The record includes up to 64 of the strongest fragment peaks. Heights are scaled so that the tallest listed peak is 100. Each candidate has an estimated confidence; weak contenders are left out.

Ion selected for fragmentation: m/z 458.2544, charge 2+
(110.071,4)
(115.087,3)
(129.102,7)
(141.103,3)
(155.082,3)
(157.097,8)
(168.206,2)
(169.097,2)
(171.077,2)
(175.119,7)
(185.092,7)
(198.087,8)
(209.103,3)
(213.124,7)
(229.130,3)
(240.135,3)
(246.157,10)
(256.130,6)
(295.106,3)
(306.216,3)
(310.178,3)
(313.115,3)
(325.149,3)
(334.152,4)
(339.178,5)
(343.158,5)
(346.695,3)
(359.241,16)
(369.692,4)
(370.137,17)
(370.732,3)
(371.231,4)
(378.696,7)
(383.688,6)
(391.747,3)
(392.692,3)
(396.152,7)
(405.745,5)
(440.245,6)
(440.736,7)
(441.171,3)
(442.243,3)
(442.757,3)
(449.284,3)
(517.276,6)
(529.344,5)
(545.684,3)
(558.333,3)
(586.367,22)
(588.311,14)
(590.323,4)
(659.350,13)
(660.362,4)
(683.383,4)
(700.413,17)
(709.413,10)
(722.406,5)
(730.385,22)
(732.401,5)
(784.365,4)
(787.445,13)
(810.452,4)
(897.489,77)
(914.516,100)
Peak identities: [(175.12, "y1+ +R"), (246.16, "y2+ +A"), (359.24, "y3+ +I"), (529.34, "y5+ +AV"), (586.37, "y6+ +G"), (700.41, "y7+ +N"), (787.45, "y8+ +S"), (229.13, "y2-NH3+"), (683.38, "y7-NH3+"), (198.09, "b2-H2O+"), (313.12, "b3-NH3+"), (370.14, "b4-NH3+"), (441.17, "b5-NH3+")]
Match: QSNGAVIAR
ID confidence: 99%
Mods: none | Calculated monoisotopic mass: 914.4934 Da | Precursor error: +0.9 ppm | Matched intensity: 23% | Bond coverage: 7 of 8 | Protein match: Phosphatidylinositol-3,5-bisphosphate 3-phosphatase MTMR3 (MTMR3, Q13615) | Taxon: Homo sapiens | Neutral mass: 914.494 Da

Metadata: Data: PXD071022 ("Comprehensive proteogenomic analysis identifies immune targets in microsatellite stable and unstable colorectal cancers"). This sample is of Homo sapiens origin. Sample conditions: material: primary tumor tissue (colon); clinical group: colorectal adenocarcinoma; extract: HLA class I peptides (W6/32 immunoprecipitation). The workflow contained no protease digestion step. Which instrument? Orbitrap Ascend.